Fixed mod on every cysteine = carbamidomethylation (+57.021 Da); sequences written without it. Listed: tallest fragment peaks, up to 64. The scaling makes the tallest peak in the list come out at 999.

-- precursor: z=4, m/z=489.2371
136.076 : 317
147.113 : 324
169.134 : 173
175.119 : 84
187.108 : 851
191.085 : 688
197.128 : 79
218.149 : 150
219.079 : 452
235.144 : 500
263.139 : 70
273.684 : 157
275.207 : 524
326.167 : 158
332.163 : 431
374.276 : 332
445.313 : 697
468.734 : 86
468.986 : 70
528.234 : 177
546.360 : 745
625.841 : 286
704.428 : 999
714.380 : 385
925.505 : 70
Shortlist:
- M[Oxidation]ALEGKDDNEMGTTAVKK | 0.90
Precursor mass error: +0.5 ppm; Matched intensity: 61%; Bond coverage: 8 of 17; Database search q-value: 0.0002
Ions assigned:
136.076 : 317 [none]
147.113 : 324 [y(1)]
169.134 : 173 [none]
175.119 : 84 [none]
187.108 : 851 [none]
191.085 : 688 [a(2)]
197.128 : 79 [none]
218.149 : 150 [none]
219.079 : 452 [b(2)]
235.144 : 500 [none]
263.139 : 70 [none]
273.684 : 157 [y(5)++]
275.207 : 524 [y(2)]
326.167 : 158 [none]
332.163 : 431 [b(3)]
374.276 : 332 [y(3)]
445.313 : 697 [y(4)]
468.734 : 86 [none]
468.986 : 70 [none]
528.234 : 177 [none]
546.360 : 745 [y(5)]
625.841 : 286 [none]
704.428 : 999 [y(7)]
714.380 : 385 [none]
925.505 : 70 [none]

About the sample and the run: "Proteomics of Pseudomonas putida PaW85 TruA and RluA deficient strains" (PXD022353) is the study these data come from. The sample analysed here came from Pseudomonas putida KT2440. The sample: strain: PaW85 (KT2440 isogenic); material: whole cells; genotype: truA deletion; medium: M9 glucose + casamino acids; time: mid-log phase. The digest was prepared with trypsin. The peptides were measured on LTQ Orbitrap XL.